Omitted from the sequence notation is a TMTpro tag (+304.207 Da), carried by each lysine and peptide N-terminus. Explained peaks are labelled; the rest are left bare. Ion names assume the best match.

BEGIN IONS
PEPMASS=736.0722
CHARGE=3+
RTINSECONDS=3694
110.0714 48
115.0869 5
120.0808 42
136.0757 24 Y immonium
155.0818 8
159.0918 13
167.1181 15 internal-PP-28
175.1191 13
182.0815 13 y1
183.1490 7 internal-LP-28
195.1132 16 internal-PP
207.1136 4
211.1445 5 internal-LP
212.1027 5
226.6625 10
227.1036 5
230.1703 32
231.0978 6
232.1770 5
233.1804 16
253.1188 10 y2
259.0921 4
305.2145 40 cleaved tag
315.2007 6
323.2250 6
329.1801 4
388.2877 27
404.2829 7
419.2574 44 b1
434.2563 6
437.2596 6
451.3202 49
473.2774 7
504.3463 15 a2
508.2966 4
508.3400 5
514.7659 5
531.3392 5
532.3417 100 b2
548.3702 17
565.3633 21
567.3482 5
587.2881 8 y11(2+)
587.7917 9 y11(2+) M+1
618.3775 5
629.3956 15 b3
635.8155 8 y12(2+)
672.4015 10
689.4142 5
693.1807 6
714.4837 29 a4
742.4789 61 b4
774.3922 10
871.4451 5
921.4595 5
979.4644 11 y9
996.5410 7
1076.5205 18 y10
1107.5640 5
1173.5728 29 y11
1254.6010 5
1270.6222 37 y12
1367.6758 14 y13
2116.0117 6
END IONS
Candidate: NLPLPPPPPPRGGDLMAY
How sure: very high
Modifications: only the fixed ones
Chemical formula: C96[13C]7H161N23[15N]2O26S
Precursor mass error: +0.3 ppm
Cleavages seen: 11 of 17
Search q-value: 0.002
Measured neutral mass: 2205.195 Da
Cleavage: one end was not made by the enzyme
Order not shown by the fragments: P10-M16

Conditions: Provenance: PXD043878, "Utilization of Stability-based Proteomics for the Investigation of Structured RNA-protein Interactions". The sample originates from Homo sapiens. Sample details: strain: LNCaP; material: nuclear lysate. Digest: trypsin. How were the spectra acquired? On Orbitrap Exploris 480, using HCD.